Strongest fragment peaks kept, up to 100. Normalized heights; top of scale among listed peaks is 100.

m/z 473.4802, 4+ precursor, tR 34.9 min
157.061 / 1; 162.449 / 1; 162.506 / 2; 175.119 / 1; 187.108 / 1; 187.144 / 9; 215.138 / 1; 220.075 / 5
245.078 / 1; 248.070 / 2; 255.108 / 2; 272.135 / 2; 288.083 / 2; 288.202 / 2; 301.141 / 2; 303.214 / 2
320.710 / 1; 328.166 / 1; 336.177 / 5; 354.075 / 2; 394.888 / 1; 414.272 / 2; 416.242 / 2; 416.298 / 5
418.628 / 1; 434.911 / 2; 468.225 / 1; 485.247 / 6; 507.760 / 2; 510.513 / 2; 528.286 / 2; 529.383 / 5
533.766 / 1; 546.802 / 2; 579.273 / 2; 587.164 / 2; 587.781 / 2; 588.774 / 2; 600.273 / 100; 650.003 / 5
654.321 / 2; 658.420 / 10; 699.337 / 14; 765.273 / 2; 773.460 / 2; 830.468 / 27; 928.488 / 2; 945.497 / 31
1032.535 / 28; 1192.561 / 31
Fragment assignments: 303.214 y2, 416.298 y3, 529.383 y4, 658.420 y5, 773.460 y6, 830.468 y7, 945.497 y8, 1032.535 y9, 1192.561 y10, 272.135 b2, 485.247 b4, 600.273 b5, 699.337 b6, 320.710 y5-H2O 2+, 928.488 y8-NH3, 507.760 y9-H2O 2+, 587.781 y10-H2O 2+, 255.108 b2-NH3, 468.225 b4-NH3, 220.075 C[+57.0215]S-CO internal, 245.078 DE internal, 248.070 C[+57.0215]S internal, 288.083 N[+0.9840]GD internal
First choice: DRVNDVC[+57.0215]SN[+0.9840]GDELIRK 98%
PTMs: carbamidomethylation on C7 and deamidation on N9
Calculated monoisotopic mass: 1889.8901 Da
Error: +0.8 ppm
Share of listed intensity explained: 83%
Bonds covered: 12 of 15
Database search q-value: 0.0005
Measured neutral mass: 1889.892 Da

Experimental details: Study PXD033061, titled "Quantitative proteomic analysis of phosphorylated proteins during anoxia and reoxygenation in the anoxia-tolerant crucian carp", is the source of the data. Sample origin: Carassius carassius. Brain tissue lysed, acetone-precipitated, reduced, alkylated and trypsin-digested; phosphopeptides enriched on TiO2; nano-LC C18 50 cm, 180 min gradient; Q Exactive data-dependent top-10 HCD, label-free quantitation. Recorded for this sample: material: brain; extract: phosphopeptides (TiO2 enrichment). Digestion was done with trypsin. The mass spectrometer used for acquisition was Q Exactive.